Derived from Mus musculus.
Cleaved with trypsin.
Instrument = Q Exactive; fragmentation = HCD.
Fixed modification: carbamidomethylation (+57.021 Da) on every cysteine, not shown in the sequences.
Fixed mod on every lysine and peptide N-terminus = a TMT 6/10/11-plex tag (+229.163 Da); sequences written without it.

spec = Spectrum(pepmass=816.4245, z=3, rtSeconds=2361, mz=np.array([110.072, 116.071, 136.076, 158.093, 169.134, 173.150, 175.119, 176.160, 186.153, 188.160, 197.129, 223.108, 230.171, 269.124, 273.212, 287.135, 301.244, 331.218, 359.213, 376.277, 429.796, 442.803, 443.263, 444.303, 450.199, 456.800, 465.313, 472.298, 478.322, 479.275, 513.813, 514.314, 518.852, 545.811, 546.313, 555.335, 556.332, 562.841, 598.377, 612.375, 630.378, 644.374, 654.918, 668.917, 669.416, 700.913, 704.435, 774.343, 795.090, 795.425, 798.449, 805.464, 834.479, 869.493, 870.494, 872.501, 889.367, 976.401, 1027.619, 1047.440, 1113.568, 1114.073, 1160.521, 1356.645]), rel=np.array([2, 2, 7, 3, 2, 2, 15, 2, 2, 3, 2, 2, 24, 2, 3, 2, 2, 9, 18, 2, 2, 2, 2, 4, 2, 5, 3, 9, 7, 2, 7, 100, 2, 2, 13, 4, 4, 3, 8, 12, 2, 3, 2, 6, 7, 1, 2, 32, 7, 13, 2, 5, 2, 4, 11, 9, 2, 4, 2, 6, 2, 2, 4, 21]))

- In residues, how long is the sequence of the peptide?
  17 residues long.

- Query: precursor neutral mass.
  2446.252 Da, found by subtracting 1.00728 from the m/z and multiplying the difference by 3.

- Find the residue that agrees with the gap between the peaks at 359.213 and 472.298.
  Here the gap is 113.085, a match for leucine or isoleucine (L/I) with its residue mass of 113.084.

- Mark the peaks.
  136.076 Imm-Y
158.093 y(1)-NH3
175.119 y(1)
230.171 whole tag
287.135 y(2)-NH3
331.218 a(1)
359.213 b(1)
444.303 a(2)
450.199 y(3)-NH3
472.298 b(2)
546.313 b(5)(2+)
555.335 b(3)-CH4SO
644.374 b(7)(2+)
669.416 KDPV internal
700.913 b(8)(2+)
774.343 y(6)
795.090 p-CH4SO(3+)
795.425 p-CH4SO(3+) isotope
889.367 y(7)
976.401 y(8)
1027.619 b(5)-CH4SO
1047.440 y(9)
1160.521 y(10)
1356.645 y(12)

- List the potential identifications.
  ELM[+15.9949]KDPVIASDGYSYER (very high, 99%)

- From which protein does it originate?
  WD repeat, SAM and U-box domain-containing protein 1 (Wdsub1, Q9D0I6), residues 413 to 429.

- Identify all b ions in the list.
  b1, b2, b5, b7 and b8.

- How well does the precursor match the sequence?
  The error is +2.5 ppm, given a calculated m/z of 816.4225.